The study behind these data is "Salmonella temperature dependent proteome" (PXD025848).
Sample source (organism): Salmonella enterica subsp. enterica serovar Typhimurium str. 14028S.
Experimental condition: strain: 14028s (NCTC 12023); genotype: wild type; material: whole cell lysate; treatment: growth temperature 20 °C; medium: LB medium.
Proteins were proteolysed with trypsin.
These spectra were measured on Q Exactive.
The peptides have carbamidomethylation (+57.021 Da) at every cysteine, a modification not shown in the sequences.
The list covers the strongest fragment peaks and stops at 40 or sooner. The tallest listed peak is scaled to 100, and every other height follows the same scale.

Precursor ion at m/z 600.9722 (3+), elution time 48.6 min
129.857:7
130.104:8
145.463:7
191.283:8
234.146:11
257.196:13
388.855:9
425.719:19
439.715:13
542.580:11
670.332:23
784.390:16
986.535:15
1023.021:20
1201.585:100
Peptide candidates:
1) ARNEAQAHYLNAIDSK, 60%
Neutral mass: 1799.895 Da
Peak identities:
| m/z | ion |
|---|---|
| 670.332 | b6 |
| 784.390 | b14 2+ |
| 439.715 | b8 2+ |
| 234.146 | y2 |